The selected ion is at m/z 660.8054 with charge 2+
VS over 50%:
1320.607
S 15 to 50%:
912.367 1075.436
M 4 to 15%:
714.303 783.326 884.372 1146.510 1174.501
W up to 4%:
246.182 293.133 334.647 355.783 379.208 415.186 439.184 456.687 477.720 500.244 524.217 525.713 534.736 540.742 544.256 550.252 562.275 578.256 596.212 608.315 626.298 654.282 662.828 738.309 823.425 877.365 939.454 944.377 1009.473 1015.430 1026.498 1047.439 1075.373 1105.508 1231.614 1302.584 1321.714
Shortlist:
1) [Gln->pyro-Glu]-QSPSDREEYVK [99%]
PTMs: cyclisation to pyroglutamate on the N-terminus | Formula: C56H85N15O22 | Precursor error: -2.4 ppm | Matched intensity: 81% | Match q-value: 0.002 | Protein: Anoctamin-1 (Ano1, Q8BHY3) | Protein positions: 672-682 | Organism: Mus musculus | Measured neutral mass: 1319.596 Da | Residues the ladder does not order: Q1-D5
Peak annotations:
246.182 y2
823.425 y6
654.282 b6
783.326 b7
912.367 b8
456.687 b8(2+)
1075.436 b9
1174.501 b10
1105.508 y9-17
884.372 a8
1047.439 a9
1146.510 a10
1320.607 parent
578.256 internal-REEY
714.303 internal-PSDREE

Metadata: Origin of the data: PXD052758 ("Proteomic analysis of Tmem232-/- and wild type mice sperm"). Sampled organism(s): Mus musculus. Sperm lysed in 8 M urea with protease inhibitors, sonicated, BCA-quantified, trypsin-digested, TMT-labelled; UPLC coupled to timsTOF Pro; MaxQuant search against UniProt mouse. Proteolysis: trypsin. Measurements were performed with timsTOF Pro as the instrument. Processing: isotope clusters collapsed and converted to charge 1; other peaks left as measured.